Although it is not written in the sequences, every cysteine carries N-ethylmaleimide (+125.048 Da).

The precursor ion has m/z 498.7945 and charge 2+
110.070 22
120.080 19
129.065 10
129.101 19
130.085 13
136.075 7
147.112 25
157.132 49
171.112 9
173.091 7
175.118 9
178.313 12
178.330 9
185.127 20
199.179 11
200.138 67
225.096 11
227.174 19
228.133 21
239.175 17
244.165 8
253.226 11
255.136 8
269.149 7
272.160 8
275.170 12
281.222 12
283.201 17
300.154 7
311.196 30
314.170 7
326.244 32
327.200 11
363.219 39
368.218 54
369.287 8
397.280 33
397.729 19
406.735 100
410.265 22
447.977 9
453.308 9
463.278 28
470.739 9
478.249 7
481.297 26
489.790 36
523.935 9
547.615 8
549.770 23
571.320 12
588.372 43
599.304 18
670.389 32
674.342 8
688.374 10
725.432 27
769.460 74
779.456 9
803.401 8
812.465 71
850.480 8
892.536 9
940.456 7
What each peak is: 110.07: Imm-H | 129.07: int(GA) | 129.10: y1-H2O | 130.09: y1-NH3 | 147.11: y1 | 157.13: a2 | 171.11: int(LG) | 185.13: b2 | 199.18: int(IL-CO) | 200.14: y2-H2O | 225.10: int(SH) | 227.17: int(IL) | 244.17: a3 | 272.16: b3 | 275.17: y3 | 363.22: y7^2+ | 397.73: y8-H2O^2+ | 406.74: y8^2+ | 463.28: y9^2+ | 489.79: precursor-H2O^2+ | 588.37: y6 | 725.43: y7 | 812.47: y8 | 850.48: b9
Candidates:
1. ALSHSILGAK [99%]
PTMs: none
Theoretical neutral mass: 995.5764 Da
Backbone bonds with an ion: 6 of 9
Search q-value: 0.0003

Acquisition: Species in the dataset: Yarrowia lipolytica and Rhodotorula toruloides. The sample: strain: IFO0880; material: cells; method: label-free data-dependent acquisition, Orbitrap Fusion Lumos. Cleavage enzyme: trypsin. Fragmentation: HCD.